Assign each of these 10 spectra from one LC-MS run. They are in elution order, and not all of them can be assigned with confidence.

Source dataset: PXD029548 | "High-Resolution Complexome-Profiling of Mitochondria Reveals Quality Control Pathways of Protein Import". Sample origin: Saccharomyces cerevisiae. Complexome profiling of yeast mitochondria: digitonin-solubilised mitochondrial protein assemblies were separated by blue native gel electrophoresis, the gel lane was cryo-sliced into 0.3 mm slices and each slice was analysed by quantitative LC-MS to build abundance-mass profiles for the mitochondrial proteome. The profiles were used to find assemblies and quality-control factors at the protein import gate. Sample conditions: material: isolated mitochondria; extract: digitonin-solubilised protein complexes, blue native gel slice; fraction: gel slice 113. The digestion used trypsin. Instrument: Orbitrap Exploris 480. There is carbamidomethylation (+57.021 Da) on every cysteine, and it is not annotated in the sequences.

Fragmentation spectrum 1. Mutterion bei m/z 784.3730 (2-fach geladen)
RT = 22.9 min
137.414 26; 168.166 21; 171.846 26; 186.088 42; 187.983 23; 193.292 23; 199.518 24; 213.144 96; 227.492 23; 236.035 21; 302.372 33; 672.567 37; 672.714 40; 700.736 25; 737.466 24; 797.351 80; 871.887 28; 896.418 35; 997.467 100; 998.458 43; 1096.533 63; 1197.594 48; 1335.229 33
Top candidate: NANATVTVCHSHTR
Assignment confidence: 90%
Peak annotations:
mz,ion
186.09,b2
797.35,y6
896.42,y7
997.47,y8
1096.53,y9
1197.59,y10

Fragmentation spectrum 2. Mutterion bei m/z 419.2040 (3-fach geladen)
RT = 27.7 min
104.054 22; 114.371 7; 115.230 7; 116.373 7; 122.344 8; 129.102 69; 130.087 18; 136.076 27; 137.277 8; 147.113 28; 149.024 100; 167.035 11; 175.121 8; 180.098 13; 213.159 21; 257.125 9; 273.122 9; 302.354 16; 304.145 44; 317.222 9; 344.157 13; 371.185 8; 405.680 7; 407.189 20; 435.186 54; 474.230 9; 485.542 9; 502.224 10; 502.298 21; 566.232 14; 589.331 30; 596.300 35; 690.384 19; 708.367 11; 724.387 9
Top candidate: RM[+15.9949]MMTSGQAVK
Assignment confidence: 85%
Competing matches: RMM[+15.9949]MTSGQAVK 10%
Peak annotations (best match):
mz,ion
104.05,Imm-M
129.10,y1-H2O
130.09,y1-NH3
147.11,y1
257.13,internal GQA
273.12,internal SGQ
304.15,b2
317.22,y3
344.16,internal SGQA
371.19,b3-CH4SO
407.19,a3
435.19,b3
502.30,y5
566.23,b4
589.33,y6
690.38,y7

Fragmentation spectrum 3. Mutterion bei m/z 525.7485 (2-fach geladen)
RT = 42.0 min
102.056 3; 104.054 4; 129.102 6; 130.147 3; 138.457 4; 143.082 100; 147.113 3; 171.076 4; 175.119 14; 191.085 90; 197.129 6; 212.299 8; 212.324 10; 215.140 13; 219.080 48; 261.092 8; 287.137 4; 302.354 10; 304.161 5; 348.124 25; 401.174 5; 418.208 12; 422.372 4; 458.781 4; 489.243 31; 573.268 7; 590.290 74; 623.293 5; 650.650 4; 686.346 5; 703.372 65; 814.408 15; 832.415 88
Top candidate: SMELTANER
Assignment confidence: 99%
Peak annotations:
mz,ion
102.06,Imm-E
104.05,Imm-M
175.12,y1
191.09,a2
197.13,internal LT-H2O
215.14,internal LT
219.08,b2
261.09,internal ME
287.14,y2-NH3
304.16,y2
348.12,b3
401.17,y3-NH3
418.21,y3
489.24,y4
573.27,y5-NH3
590.29,y5
686.35,y6-NH3
703.37,y6
814.41,y7-H2O
832.42,y7

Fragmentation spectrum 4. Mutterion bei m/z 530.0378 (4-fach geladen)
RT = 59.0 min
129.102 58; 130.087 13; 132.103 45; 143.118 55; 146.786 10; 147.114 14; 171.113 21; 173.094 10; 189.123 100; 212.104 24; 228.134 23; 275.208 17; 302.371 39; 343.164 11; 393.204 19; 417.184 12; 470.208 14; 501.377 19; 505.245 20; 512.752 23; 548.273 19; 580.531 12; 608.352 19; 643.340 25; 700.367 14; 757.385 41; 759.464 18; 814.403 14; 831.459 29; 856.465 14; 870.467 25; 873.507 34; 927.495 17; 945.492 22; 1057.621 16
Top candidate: KTM[+15.9949]QPGTAAGTAINEEILKK
Assignment confidence: 90%
Peak annotations:
mz,ion
129.10,y1-H2O
130.09,y1-NH3
147.11,y1
275.21,y2
501.38,y4
505.25,b4
608.35,y11^2
759.46,y6
873.51,y7
1057.62,y9

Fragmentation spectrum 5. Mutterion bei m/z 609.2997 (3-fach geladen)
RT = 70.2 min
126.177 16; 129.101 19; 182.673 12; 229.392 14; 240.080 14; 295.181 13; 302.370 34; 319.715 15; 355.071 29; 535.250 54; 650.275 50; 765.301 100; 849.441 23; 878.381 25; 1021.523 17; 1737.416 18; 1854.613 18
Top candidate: IYKEVSEVIDDGESSR
Assignment confidence: 90%
Peak annotations:
mz,ion
535.25,y5
650.28,y6
765.30,y7
849.44,b7
878.38,y8

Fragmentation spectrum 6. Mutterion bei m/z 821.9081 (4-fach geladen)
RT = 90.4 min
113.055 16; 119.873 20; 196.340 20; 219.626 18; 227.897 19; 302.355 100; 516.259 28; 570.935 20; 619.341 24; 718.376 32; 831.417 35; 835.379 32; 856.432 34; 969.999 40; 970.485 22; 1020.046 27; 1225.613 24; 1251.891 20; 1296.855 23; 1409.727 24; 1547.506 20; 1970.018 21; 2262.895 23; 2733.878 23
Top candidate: ATM[+15.9949]NCKLPNSNVNIEFATRYLPDASSQVK
Assignment confidence: 60%
Peak annotations:
mz,ion
516.26,internal NCKL
619.34,y6
718.38,y13^2
831.42,y8
835.38,b7
856.43,y15^2
970.00,y17^2
1225.61,y22^2

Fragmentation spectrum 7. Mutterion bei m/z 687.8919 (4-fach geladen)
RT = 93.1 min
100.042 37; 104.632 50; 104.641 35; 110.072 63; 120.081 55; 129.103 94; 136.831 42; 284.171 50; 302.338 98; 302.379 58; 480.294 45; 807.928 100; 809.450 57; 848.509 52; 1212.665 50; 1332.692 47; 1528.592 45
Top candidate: QLLRPGVTLGVGSSFDALKLSEPVHK
Assignment confidence: 60%
Peak annotations:
mz,ion
110.07,Imm-H
120.08,Imm-F
129.10,y1-H2O
284.17,y2
480.29,y4
807.93,y15^2
809.45,y7
848.51,b8-NH3

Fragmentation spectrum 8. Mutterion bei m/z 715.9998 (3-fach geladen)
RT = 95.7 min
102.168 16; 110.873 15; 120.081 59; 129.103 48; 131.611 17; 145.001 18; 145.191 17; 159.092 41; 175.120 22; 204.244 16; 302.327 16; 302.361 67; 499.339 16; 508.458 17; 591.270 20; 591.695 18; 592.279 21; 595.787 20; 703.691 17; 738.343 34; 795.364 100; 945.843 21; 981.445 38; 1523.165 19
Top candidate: AKDSSSQSIFNWGFSEAER
Assignment confidence: 90%
Peak annotations:
mz,ion
120.08,Imm-F
159.09,Imm-W
175.12,y1
591.27,y5
738.34,y6
795.36,y7
981.45,y8

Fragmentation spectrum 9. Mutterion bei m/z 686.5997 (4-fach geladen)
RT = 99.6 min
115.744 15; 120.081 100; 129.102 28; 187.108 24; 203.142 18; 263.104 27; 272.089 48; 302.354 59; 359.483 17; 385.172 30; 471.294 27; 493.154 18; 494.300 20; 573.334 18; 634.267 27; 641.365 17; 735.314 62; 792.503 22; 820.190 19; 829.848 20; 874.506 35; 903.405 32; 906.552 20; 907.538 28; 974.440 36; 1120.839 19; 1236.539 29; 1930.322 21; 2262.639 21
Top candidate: DFYHATPAAFDVQTTTANGIKFSLK
Assignment confidence: 90%
Peak annotations:
mz,ion
120.08,Imm-F
129.10,y1-H2O
263.10,b2
494.30,y4
634.27,b5
735.31,b6
792.50,y7
903.41,b8
906.55,y8
974.44,b9
1236.54,b11

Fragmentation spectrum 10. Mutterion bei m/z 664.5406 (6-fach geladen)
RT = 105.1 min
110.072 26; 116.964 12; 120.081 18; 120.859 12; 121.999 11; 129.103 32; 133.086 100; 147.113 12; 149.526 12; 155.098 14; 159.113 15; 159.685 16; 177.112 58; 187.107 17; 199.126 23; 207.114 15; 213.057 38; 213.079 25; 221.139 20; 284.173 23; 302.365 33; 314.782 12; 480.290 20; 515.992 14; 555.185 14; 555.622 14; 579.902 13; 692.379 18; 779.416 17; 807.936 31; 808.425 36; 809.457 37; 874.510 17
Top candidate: VSDSGIVTLAYKQLLRPGVTLGVGSSFDALKLSEPVHK
Assignment confidence: 60%
Peak annotations:
mz,ion
110.07,Imm-H
120.08,Imm-F
129.10,y1-H2O
147.11,y1
159.11,a2
187.11,b2
284.17,y2
480.29,y4
692.38,y12^2
779.42,y14^2
807.94,y15^2
809.46,y7